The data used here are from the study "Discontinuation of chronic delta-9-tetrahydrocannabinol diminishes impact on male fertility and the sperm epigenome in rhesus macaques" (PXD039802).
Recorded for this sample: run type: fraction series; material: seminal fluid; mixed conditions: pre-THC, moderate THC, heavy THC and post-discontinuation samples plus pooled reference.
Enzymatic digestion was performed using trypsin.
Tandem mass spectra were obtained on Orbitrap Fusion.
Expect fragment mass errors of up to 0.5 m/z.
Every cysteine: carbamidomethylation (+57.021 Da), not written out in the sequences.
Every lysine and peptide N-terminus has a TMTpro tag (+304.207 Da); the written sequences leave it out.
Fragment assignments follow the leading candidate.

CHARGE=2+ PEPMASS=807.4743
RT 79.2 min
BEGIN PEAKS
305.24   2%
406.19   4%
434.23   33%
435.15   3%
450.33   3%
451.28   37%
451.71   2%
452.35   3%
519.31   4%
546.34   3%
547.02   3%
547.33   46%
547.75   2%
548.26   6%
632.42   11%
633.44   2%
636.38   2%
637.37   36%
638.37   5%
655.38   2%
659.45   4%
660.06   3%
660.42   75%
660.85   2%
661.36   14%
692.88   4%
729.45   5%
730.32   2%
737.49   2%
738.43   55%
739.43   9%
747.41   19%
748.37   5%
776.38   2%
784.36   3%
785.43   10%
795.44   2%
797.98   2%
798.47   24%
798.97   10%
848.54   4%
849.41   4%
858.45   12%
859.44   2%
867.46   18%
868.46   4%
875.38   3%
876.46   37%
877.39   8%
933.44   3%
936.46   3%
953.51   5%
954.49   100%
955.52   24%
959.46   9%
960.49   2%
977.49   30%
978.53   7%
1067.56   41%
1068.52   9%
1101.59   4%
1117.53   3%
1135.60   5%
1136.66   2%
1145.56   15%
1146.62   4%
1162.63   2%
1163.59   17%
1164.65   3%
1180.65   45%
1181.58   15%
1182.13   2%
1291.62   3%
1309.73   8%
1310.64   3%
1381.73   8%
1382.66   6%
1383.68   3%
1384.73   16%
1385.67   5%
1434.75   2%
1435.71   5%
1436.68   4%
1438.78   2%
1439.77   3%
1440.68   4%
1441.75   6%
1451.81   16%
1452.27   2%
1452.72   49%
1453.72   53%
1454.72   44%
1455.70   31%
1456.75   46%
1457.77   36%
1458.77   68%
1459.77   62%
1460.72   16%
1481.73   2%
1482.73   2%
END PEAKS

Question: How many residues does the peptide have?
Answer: 8 residues long.

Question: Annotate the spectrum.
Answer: 406.19 (a1) | 434.23 (b1) | 435.15 (b1 iso1) | 451.28 (y1) | 519.31 (a2) | 547.33 (b2) | 632.42 (a3) | 637.37 (y2) | 638.37 (y2 iso1) | 660.42 (b3) | 729.45 (b4-18) | 730.32 (b4-18 iso1) | 738.43 (y3) | 739.43 (y3 iso1) | 747.41 (b4) | 748.37 (b4 iso1) | 798.47 (precursor-18^2) | 858.45 (b5-18) | 859.44 (b5-18 iso1) | 867.46 (y4) | 868.46 (y4 iso1) | 876.46 (b5) | 877.39 (b5 iso1) | 936.46 (y5-18) | 954.49 (y5) | 955.52 (y5 iso1) | 959.46 (b6-18) | 960.49 (b6-18 iso1) | 977.49 (b6) | 978.53 (b6 iso1) | 1067.56 (y6) | 1068.52 (y6 iso1) | 1135.60 (a7) | 1145.56 (b7-18) | 1146.62 (b7-18 iso1) | 1162.63 (y7-18) | 1163.59 (b7) | 1164.65 (b7 iso1) | 1180.65 (y7) | 1181.58 (y7 iso1)

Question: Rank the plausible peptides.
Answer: ELISETWK (confidence 99%)

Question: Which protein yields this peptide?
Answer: Hemopexin (EGK_06541, G7NE15), residues 84 to 91; it is shared, with other genes numbering 1.

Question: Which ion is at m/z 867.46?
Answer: m/z: 867.46 | Ion: y4 | Description: the last 4 residues (ETWK), charge 1+

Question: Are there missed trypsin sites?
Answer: Zero.

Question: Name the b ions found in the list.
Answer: b1, b2, b3, b4, b5, b6 and b7.